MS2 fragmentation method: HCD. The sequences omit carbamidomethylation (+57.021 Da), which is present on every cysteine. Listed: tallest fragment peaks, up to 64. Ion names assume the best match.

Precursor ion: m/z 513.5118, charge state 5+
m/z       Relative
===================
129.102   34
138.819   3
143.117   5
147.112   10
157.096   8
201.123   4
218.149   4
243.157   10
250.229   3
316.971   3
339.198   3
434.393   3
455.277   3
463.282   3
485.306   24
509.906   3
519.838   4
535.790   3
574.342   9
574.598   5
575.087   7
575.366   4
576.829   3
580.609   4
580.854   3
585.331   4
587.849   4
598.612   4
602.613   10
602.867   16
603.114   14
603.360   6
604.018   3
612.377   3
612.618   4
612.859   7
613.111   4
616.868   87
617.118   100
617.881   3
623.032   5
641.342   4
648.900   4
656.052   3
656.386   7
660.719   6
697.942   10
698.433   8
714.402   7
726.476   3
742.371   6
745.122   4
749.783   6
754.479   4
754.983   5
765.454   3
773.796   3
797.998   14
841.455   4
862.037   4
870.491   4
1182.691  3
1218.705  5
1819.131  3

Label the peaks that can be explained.
y1 +K: 147.112
y2 +A: 218.149
y5 +PGI: 485.306
y5^2: 243.157
y7 +KL: 726.476
y10^2 +IQA: 519.838
y13^2 +VEK: 697.942
y14^2 +I: 754.479
y15^2 +S: 797.998
y16^2 +K: 862.037
y21^3: 765.454
b2 +VG: 157.096
b8: 841.455
b11^2 +KSI: 585.331
b18^3: 656.052
y2-17: 201.123
y11-17^2: 575.366
b11-17^2: 576.829
a2: 129.102
p-18^5: 509.906
internal-PGIA: 339.198
b18^3 iso1: 656.386
y14^2 iso1: 754.983

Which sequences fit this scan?
VGIARDQTKSIVEKIQAKLPGIAK - firm, 99%